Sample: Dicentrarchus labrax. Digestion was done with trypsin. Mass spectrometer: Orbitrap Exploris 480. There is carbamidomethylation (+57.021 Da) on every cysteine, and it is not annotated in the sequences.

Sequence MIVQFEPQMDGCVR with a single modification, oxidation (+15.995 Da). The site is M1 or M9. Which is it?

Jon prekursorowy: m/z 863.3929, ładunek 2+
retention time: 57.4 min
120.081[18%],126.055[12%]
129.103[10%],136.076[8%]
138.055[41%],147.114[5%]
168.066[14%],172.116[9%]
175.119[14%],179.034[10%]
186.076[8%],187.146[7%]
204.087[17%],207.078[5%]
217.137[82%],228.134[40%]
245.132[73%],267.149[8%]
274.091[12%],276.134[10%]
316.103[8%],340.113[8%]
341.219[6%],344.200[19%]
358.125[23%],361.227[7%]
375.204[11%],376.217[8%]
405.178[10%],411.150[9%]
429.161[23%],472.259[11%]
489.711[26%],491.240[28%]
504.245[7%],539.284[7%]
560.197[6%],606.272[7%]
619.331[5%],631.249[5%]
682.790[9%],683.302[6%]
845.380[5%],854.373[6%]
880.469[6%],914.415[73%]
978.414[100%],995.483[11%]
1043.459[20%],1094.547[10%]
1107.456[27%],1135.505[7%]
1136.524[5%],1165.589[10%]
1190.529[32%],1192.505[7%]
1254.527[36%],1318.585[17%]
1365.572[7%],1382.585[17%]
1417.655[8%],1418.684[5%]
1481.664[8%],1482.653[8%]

The modification is located at M9, i.e. MIVQFEPQM(+15.99)DGCVR. When tested against b2 at 245.132, y8 at 978.414 and y10 at 1254.527, the placement at M9 holds and the placement at M1 does not.

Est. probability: 0.99
Matched peaks: 120.08 is imm(F), 175.12 is y1, 217.14 is a2, 228.13 is internal-VQ, 245.13 is b2, 276.13 is internal-QF, 341.22 is internal-IVQ, 344.20 is b3, 375.20 is internal-VQF, 405.18 is internal-QFE, 472.26 is b4, 489.71 is y8^2+, 491.24 is y4, 504.25 is internal-VQFE, 606.27 is y5, 619.33 is b5, 682.79 is y11-H2O^2+, 914.42 is y8-CH4SO, 978.41 is y8, 1043.46 is y9-CH4SO, 1107.46 is y9, 1190.53 is y10-CH4SO, 1254.53 is y10, 1318.59 is y11-CH4SO, 1382.59 is y11, 1417.66 is y12-CH4SO, 1481.66 is y12